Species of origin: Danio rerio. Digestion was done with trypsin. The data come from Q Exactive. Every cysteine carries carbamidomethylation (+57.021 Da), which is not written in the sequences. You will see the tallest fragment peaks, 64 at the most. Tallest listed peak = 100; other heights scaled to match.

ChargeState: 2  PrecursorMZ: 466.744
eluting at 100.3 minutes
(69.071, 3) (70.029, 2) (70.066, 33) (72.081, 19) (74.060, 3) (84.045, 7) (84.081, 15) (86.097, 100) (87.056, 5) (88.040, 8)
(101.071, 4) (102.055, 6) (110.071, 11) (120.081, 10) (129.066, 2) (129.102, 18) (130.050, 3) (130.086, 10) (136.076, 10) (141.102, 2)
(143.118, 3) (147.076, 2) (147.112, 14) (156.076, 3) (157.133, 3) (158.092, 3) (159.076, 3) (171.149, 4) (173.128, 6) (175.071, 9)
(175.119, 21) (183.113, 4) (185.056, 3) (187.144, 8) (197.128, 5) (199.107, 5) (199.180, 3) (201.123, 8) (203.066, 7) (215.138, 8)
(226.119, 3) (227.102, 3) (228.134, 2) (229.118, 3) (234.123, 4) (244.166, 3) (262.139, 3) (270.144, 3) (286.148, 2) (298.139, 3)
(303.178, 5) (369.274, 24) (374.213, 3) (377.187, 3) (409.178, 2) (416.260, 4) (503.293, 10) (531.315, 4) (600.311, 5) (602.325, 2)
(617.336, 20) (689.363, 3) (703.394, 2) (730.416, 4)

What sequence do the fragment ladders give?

Precursor neutral mass is 931.473 Da (m/z 466.744, charge state 2+).

For the y series, read from the C-terminus and start from water plus a proton (19.018):
y1 175.119: +156.101 = R
y2 303.178: +128.059 = Q
y3 416.260: +113.082 = L/I
y4 503.293: +87.033 = S
y5 617.336: +114.043 = N
y6 730.416: +113.080 = L/I
Step from the last y ion to MH+: 202.06 = a gap, perhaps A + M, or D + S

Putting the steps together: [202.06]LNSLQR. This is not a full sequence. Read L as L or I.

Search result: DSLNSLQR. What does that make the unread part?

The gap of 202.06 is DS, calculated 202.059.
The peptide's calculated mass is 931.472 Da.

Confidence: confident
Peak assignments:
175.119: y1
303.178: y2
416.260: y3
503.293: y4
617.336: y5
730.416: y6
203.066: b2
158.092: y1-NH3
286.148: y2-NH3
600.311: y5-NH3
185.056: b2-H2O
298.139: b3-H2O
88.040: a1
175.071: a2
84.045: Imm-Q-NH3
86.097: Imm-L/I
87.056: Imm-N
101.071: Imm-Q